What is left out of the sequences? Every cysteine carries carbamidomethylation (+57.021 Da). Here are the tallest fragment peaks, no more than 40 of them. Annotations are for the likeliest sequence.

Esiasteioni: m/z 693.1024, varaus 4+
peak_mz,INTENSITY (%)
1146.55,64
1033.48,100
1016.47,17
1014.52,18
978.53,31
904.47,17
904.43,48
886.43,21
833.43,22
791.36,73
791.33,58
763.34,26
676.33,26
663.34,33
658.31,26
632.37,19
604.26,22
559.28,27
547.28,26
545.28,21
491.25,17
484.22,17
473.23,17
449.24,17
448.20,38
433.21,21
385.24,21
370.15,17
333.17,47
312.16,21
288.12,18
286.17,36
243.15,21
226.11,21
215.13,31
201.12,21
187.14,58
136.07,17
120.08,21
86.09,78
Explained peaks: IS internal 201.12, b3 286.17, y3 333.17, b4 385.24, y4 448.20, y5 547.28, y6-H2O 658.31, b6 663.34, y6 676.33, y7 791.33, b8 833.43, y8-H2O 886.43, y8 904.43, y9 1033.48, y10 1146.55
Sequence: TIAVYDLGGGTFDISIIEIDEVDGEK (fairly confident)
Modifications: none
Elemental formula: C123H193N27O45
Calculated mass: 2768.3644 Da
Explained intensity: 47%
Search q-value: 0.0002
Protein match: Chaperone protein DnaK (dnaK, P0A6Z0)
Protein positions: 189-214
Organism: Escherichia coli
Observed mass: 2768.380 Da
Stretches of unproven order: T1-A3, Y5-D6, L7-G8, G9-I16, G24-K26

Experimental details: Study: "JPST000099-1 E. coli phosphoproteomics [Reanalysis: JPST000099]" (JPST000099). Organism(s): Escherichia coli. Sample details: extract: phosphopeptide enrichment. Protease used: trypsin. Instrument = TripleTOF 5600.